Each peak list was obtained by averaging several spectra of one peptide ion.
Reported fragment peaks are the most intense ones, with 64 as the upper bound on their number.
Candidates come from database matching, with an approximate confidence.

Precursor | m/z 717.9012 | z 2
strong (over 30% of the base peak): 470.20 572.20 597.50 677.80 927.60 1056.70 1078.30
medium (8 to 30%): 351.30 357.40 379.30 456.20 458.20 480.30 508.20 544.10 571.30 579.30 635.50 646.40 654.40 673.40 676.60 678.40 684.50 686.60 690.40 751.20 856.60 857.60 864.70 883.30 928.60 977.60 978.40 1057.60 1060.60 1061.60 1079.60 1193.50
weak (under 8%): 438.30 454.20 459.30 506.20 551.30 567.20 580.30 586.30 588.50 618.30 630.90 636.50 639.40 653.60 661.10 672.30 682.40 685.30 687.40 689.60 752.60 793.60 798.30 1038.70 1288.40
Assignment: GALHEAGDLLTPIK, probability 0.99
Explained intensity: 53%
Backbone bonds with an ion: 9 of 13
Source protein: Uncharacterized protein P11E10.01 (SPAP11E10.01, Q9HDZ0)
Ion assignments: 597.50 = y11^2+; 927.60 = y9; 1056.70 = y10; 1078.30 = b11; 977.60 = b10; 856.60 = y8; 508.20 = b5; 579.30 = b6; 357.40 = y3; 928.60 = y9 M+1; 1057.60 = y10 M+1; 458.20 = y4; 1060.60 = b11-18; 571.30 = y5; 684.50 = y6; 751.20 = b8; 978.40 = b10 M+1; 1193.50 = y11; 379.30 = b4; 351.30 = a4; 480.30 = a5; 857.60 = y8 M+1; 1061.60 = b11-18 M+1; 618.30 = b7-18; 459.30 = y4 M+1; 580.30 = b6 M+1; 689.60 = y13^2+; 551.30 = a6; 1038.70 = y10-18

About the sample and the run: Biological source: Schizosaccharomyces pombe. Peptides were fragmented with CID. MS2 resolution: low (0.5 m/z tolerance).